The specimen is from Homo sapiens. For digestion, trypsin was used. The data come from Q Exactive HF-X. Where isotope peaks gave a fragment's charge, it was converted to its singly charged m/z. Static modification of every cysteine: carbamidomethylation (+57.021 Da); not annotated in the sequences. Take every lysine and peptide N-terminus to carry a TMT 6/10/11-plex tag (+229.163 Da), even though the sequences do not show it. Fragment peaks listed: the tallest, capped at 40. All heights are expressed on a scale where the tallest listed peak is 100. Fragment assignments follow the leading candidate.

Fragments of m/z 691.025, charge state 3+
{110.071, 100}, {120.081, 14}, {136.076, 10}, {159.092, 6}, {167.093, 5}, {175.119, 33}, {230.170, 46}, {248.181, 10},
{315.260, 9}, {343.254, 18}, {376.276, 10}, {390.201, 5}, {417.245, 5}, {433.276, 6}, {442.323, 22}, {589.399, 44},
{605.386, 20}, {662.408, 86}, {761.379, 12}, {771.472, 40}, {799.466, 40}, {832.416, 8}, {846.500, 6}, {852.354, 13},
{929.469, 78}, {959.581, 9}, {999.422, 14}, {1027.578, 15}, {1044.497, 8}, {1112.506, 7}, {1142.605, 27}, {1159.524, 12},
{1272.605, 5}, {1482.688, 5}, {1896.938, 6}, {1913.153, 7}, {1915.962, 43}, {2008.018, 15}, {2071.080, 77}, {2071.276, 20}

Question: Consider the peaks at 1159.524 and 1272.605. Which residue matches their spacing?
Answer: Observed 113.081, residue mass 113.084, matched to leucine or isoleucine (L/I).

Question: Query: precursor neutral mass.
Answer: Take the m/z, subtract 1.00728, multiply what remains by 3, and you get 2070.053 Da.

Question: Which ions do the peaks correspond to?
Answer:
| m/z | ion |
|---|---|
| 175.119 | y1 |
| 417.245 | y3 |
| 761.379 | y6 |
| 832.416 | y7 |
| 929.469 | y8 |
| 1044.497 | y9 |
| 1159.524 | y10 |
| 1272.605 | y11 |
| 343.254 | b1 |
| 442.323 | b2 |
| 605.386 | b3 |
| 662.408 | b4 |
| 799.466 | b5 |
| 1027.578 | b7 |
| 1142.605 | b8 |
| 1896.938 | b15 |
| 315.260 | a1 |
| 771.472 | a5 |
| 110.071 | imm H |
| 136.076 | imm Y |
| 230.170 | cleaved tag |

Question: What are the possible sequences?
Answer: IVYGHLDDPASQEIER
Estimated confidence: near certain, 99%
Close rivals: none in contention

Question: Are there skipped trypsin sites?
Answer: Missed cleavages: none.